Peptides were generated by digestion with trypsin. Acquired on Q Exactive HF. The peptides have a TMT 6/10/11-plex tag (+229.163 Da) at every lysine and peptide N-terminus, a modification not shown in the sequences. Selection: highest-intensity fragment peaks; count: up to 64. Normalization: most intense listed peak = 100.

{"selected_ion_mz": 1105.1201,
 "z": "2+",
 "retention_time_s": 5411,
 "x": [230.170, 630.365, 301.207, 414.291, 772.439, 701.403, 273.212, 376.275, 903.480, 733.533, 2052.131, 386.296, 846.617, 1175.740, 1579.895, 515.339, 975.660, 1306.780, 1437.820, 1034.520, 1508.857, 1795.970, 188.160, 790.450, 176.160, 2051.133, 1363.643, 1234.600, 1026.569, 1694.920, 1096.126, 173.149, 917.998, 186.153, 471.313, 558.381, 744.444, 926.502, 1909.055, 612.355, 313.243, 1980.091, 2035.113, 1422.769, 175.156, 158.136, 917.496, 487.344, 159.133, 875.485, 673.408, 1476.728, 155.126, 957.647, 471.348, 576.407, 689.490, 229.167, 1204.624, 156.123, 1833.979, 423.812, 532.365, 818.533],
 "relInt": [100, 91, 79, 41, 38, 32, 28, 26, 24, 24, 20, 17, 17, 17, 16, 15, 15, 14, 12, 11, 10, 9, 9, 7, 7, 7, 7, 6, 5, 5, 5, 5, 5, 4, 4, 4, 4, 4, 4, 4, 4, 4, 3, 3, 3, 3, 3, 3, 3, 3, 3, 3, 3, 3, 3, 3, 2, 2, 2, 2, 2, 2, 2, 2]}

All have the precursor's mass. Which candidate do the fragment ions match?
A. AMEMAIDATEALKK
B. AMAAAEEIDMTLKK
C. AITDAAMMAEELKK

Answer: C
Matched b and y ions: 9 for A, 9 for B and 26 for C.

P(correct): 99%
Peak identities: 230.170 tag ion, 273.212 a1, 301.207 b1, 376.275 y1, 386.296 a2, 414.291 b2, 471.348 int(LK), 487.344 a3, 515.339 b3, 612.355 b4-H2O, 630.365 b4, 673.408 a5, 701.403 b5, 733.533 y2, 744.444 a6, 772.439 b6, 790.450 y10^2, 846.617 y3, 875.485 a7, 903.480 b7, 917.496 b13^2, 917.998 b13^2 isotope, 957.647 y4-H2O, 975.660 y4, 1034.520 b8, 1096.126 parent-H2O^2, 1175.740 y6, 1234.600 b10, 1306.780 y7, 1363.643 b11, 1437.820 y8, 1476.728 b12, 1508.857 y9, 1579.895 y10, 1694.920 y11, 1795.970 y12, 1833.979 b13, 1909.055 y13